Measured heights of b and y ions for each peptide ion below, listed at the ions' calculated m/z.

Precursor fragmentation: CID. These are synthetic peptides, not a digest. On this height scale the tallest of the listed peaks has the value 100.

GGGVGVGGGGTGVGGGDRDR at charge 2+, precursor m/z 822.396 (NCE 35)
271.140   3.6 <b4>, 290.146   3.6 <y2>, 328.162   4.8 <b5>, 427.230   6.0 <b6>,
446.247   6.0 <y3>, 484.251   2.4 <b7>, 495.242   3.6 <y10^2>, 523.752   4.8 <y11^2>,
541.273   2.4 <b8>, 552.263   4.8 <y12^2>, 561.274   6.0 <y4>, 580.774   14.5 <y13^2>,
598.294   2.4 <b9>, 609.284   13.3 <y14^2>, 618.295   25.3 <y5>, 655.316   2.4 <b10>,
658.819   9.6 <y15^2>, 675.317   8.4 <y6>, 677.827   1.2 <b18^2>, 687.329   14.5 <y16^2>,
732.338   6.0 <y7>, 735.340   4.8 <b19^2>, 736.864   8.4 <y17^2>, 756.363   4.8 <b11>,
765.374   19.3 <y18^2>, 793.885   6.0 <y19^2>, 813.385   100.0 <b12>, 888.428   3.6 <y9>,
912.453   4.8 <b13>, 969.475   1.2 <b14>, 989.476   2.4 <y10>, 1026.496   3.6 <b15>,
1198.545   21.7 <b17>, 1217.562   2.4 <y14>, 1354.646   3.6 <b18>, 1373.652   4.8 <y16>,
1469.673   57.8 <b19>

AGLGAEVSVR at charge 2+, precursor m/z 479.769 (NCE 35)
175.119   7.0 <y1>, 242.150   17.0 <b3>, 274.187   12.0 <y2>, 299.171   12.0 <b4>,
361.219   48.0 <y3>, 370.208   33.0 <b5>, 415.740   78.0 <y8^2>, 444.251   9.0 <y9^2>,
460.288   45.0 <y4>, 499.251   22.0 <b6>, 589.330   73.0 <y5>, 598.320   25.0 <b7>,
660.367   36.0 <y6>, 685.352   8.0 <b8>, 717.389   100.0 <y7>, 784.420   5.0 <b9>,
830.473   4.0 <y8>

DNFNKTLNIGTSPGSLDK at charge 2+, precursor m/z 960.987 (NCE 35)
375.224   4.0 <y3>, 377.146   2.0 <b3>, 462.256   3.0 <y4>, 487.761   4.0 <y10^2>,
491.188   4.0 <b4>, 519.277   4.0 <y5>, 601.325   2.0 <y12^2>, 616.330   55.0 <y6>,
619.283   5.0 <b5>, 653.325   1.0 <b12^2>, 701.852   2.0 <b13^2>, 703.362   30.0 <y7>,
715.896   6.0 <y14^2>, 720.331   14.0 <b6>, 772.918   14.0 <y15^2>, 773.878   2.0 <b15^2>,
804.410   13.0 <y8>, 830.420   3.0 <b16^2>, 833.415   15.0 <b7>, 846.452   18.0 <y16^2>,
861.431   100.0 <y9>, 887.934   4.0 <b17^2>, 903.473   77.0 <y17^2>, 947.458   10.0 <b8>,
974.515   22.0 <y10>, 1060.542   32.0 <b9>, 1088.558   50.0 <y11>, 1117.564   4.0 <b10>,
1201.642   41.0 <y12>, 1218.611   8.0 <b11>, 1302.690   66.0 <y13>, 1305.643   17.0 <b12>,
1430.785   8.0 <y14>, 1459.718   2.0 <b14>, 1544.828   4.0 <y15>, 1546.750   2.0 <b15>,
1659.834   5.0 <b16>, 1774.861   10.0 <b17>

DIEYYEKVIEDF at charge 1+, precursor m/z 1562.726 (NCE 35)
521.224   5.0 <b4>, 684.288   10.0 <b5>, 750.403   11.0 <y6>, 813.330   22.0 <b6>,
879.446   6.0 <y7>, 941.425   11.0 <b7>, 1040.494   100.0 <b8>, 1042.509   6.0 <y8>,
1153.578   54.0 <b9>, 1205.573   9.0 <y9>, 1282.620   36.0 <b10>, 1334.615   3.0 <y10>,
1397.647   66.0 <b11>, 1447.699   11.0 <y11>

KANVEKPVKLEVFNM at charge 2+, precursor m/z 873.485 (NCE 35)
264.101   1.1 <y2>, 411.170   5.3 <y3>, 413.251   8.5 <b4>, 440.733   4.3 <y7^2>,
490.268   3.2 <y8^2>, 497.806   4.3 <b9^2>, 510.238   5.3 <y4>, 542.293   18.1 <b5>,
554.348   5.3 <b10^2>, 602.842   2.1 <y10^2>, 618.869   8.5 <b11^2>, 639.281   2.1 <y5>,
667.363   6.4 <y11^2>, 668.403   53.2 <b12^2>, 670.388   48.9 <b6>, 741.938   98.9 <b13^2>,
752.365   4.3 <y6>, 767.441   8.5 <b7>, 773.919   13.8 <y13^2>, 798.959   70.2 <b14^2>,
809.437   100.0 <y14^2>, 866.509   13.8 <b8>, 880.460   8.5 <y7>, 979.528   3.2 <y8>,
994.604   14.9 <b9>, 1076.581   54.2 <y9>, 1107.688   10.6 <b10>, 1204.676   20.2 <y10>,
1236.731   17.0 <b11>, 1333.718   8.5 <y11>, 1335.799   22.3 <b12>, 1432.787   2.1 <y12>,
1482.868   4.3 <b13>, 1546.830   1.1 <y13>, 1617.867   2.1 <y14>

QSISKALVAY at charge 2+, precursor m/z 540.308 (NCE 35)
182.081   42.0 <y1>, 216.098   11.0 <b2>, 253.118   43.0 <y2>, 329.182   6.0 <b3>,
352.187   11.0 <y3>, 376.221   2.0 <y7^2>, 414.253   4.0 <b8^2>, 416.214   2.0 <b4>,
432.763   10.0 <y8^2>, 449.771   35.0 <b9^2>, 465.271   2.0 <y4>, 476.279   1.0 <y9^2>,
615.346   1.0 <b6>, 664.403   5.0 <y6>, 728.430   7.0 <b7>, 751.435   16.0 <y7>,
827.499   22.0 <b8>, 864.519   100.0 <y8>, 898.536   20.0 <b9>, 951.551   2.0 <y9>

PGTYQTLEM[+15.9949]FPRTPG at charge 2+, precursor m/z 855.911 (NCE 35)
256.129   2.0 <b3>, 274.140   1.0 <y3>, 419.193   5.0 <b4>, 430.241   6.0 <y4>,
475.724   1.0 <y8^2>, 527.294   85.0 <y5>, 547.251   17.0 <b5>, 646.819   2.0 <y11^2>,
648.299   5.0 <b6>, 674.362   44.0 <y6>, 719.345   25.0 <b12^2>, 728.350   7.0 <y12^2>,
761.383   34.0 <b7>, 769.869   100.0 <b13^2>, 778.874   5.0 <y13^2>, 807.385   4.0 <y14^2>,
818.395   31.0 <b14^2>, 821.397   42.0 <y7>, 890.425   19.0 <b8>, 950.440   44.0 <y8>,
1037.461   11.0 <b9>, 1063.524   29.0 <y9>, 1164.572   49.0 <y10>, 1184.529   27.0 <b10>,
1281.582   2.0 <b11>, 1292.630   18.0 <y11>, 1437.683   3.0 <b12>, 1455.694   6.0 <y12>,
1538.731   2.0 <b13>, 1556.741   1.0 <y13>

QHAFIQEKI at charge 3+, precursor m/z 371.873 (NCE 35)
132.102   13.3 <y1>, 169.085   4.1 <b3^2>, 242.619   8.2 <b4^2>, 259.153   27.5 <y4^2>,
260.197   6.1 <y2>, 266.125   14.3 <b2>, 299.161   20.4 <b5^2>, 315.695   32.6 <y5^2>,
337.162   100.0 <b3>, 363.190   96.9 <b6^2>, 389.239   32.6 <y3>, 484.230   39.8 <b4>,
491.759   35.7 <b8^2>, 493.277   2.0 <y8^2>, 517.298   53.1 <y4>, 597.314   21.4 <b5>,
630.382   11.2 <y5>

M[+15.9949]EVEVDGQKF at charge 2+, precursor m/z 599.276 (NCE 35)
277.085   40.0 <b2>, 294.181   32.6 <y2>, 297.648   3.2 <y5^2>, 376.154   79.0 <b3>,
411.703   6.3 <y7^2>, 422.240   3.2 <y3>, 461.237   3.2 <y8^2>, 479.261   58.9 <y4>,
505.196   35.8 <b4>, 516.737   14.7 <b9^2>, 525.759   5.3 <y9^2>, 594.288   4.2 <y5>,
604.265   10.5 <b5>, 693.357   43.2 <y6>, 719.292   32.6 <b6>, 776.313   3.2 <b7>,
822.399   100.0 <y7>, 904.372   56.8 <b8>, 921.468   73.7 <y8>, 1032.467   8.4 <b9>,
1050.510   4.2 <y9>

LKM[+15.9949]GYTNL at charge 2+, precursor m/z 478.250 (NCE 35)
242.186   39.0 <b2>, 246.145   21.0 <y2>, 305.157   2.0 <b5^2>, 347.193   39.0 <y3>,
355.681   6.0 <b6^2>, 389.222   17.0 <b3>, 412.702   100.0 <b7^2>, 421.707   18.0 <y7^2>,
446.243   70.0 <b4>, 510.256   9.0 <y4>, 567.277   13.0 <y5>, 609.307   53.0 <b5>,
710.354   38.0 <b6>, 714.313   95.0 <y6>, 824.397   30.0 <b7>, 842.408   25.0 <y7>

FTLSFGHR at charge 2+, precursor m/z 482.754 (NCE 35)
175.119   7.3 <y1>, 249.123   28.1 <b2>, 258.638   2.4 <y4^2>, 302.154   4.9 <y5^2>,
312.178   7.3 <y2>, 358.696   61.0 <y6^2>, 362.207   1.2 <b3>, 369.199   40.2 <y3>,
409.219   30.5 <y7^2>, 449.239   7.3 <b4>, 516.268   48.8 <y4>, 596.308   2.4 <b5>,
603.300   100.0 <y5>, 716.384   98.8 <y6>, 790.388   8.5 <b7>, 817.432   9.8 <y7>

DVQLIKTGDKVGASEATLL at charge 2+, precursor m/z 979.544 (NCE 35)
343.161   56.0 <b3>, 346.234   2.0 <y3>, 417.271   2.0 <y4>, 456.245   92.0 <b4>,
494.787   2.0 <y10^2>, 546.313   1.0 <y5>, 549.811   2.0 <b10^2>, 552.301   7.0 <y11^2>,
569.329   60.0 <b5>, 580.812   4.0 <y12^2>, 599.346   5.0 <b11^2>, 627.856   1.0 <b12^2>,
631.335   7.0 <y13^2>, 633.345   6.0 <y6>, 663.375   3.0 <b13^2>, 695.383   1.0 <y14^2>,
697.424   9.0 <b6>, 704.383   4.0 <y7>, 751.925   9.0 <y15^2>, 761.404   13.0 <y8>,
771.412   9.0 <b15^2>, 798.472   51.0 <b7>, 806.931   31.0 <b16^2>, 808.467   3.0 <y16^2>,
855.493   16.0 <b8>, 857.455   58.0 <b17^2>, 860.472   18.0 <y9>, 872.496   20.0 <y17^2>,
913.997   87.0 <b18^2>, 970.520   100.0 <b9>, 988.567   33.0 <y10>, 1098.615   29.0 <b10>,
1103.594   14.0 <y11>, 1160.616   39.0 <y12>, 1197.684   56.0 <b11>, 1254.705   14.0 <b12>,
1261.663   54.0 <y13>, 1325.742   29.0 <b13>, 1389.758   55.0 <y14>, 1412.774   15.0 <b14>,
1502.842   12.0 <y15>, 1541.817   4.0 <b15>, 1612.854   7.0 <b16>, 1615.927   5.0 <y16>